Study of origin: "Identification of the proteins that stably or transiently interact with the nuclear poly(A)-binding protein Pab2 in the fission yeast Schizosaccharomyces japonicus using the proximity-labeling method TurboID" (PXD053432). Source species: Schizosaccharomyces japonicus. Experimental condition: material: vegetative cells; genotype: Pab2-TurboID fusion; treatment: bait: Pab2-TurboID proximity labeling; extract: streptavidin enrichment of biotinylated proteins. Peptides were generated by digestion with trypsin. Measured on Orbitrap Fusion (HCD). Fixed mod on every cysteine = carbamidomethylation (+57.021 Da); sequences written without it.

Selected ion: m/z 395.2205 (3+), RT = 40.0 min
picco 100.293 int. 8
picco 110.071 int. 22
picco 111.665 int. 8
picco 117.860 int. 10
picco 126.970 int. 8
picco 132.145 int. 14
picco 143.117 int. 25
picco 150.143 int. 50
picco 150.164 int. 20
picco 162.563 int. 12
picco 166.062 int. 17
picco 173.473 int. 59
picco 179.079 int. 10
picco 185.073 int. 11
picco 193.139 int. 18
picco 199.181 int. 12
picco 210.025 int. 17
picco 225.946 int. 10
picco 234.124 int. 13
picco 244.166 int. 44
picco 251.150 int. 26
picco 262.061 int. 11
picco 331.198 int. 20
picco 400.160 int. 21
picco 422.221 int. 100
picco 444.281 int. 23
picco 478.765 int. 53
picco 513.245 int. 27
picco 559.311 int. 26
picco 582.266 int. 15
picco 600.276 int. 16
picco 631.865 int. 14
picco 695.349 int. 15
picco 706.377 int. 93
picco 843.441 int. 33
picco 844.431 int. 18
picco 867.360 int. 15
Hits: {"GGIIHFDISPK": "99%"}
Chemical formula: C55H86N14O15
Theoretical neutral mass: 1182.6397 Da
Bonds covered: 7 of 10
Residues whose order the peaks leave open: G1-I3, P10-K11
Explained peaks: 244.17 = y2, 331.20 = y3, 444.28 = y4, 559.31 = y5, 706.38 = y6, 843.44 = y7, 422.22 = y7^2, 478.77 = y8^2, 251.15 = internal IH, 400.16 = internal HFD, 513.25 = internal IHFD, 110.07 = immonium H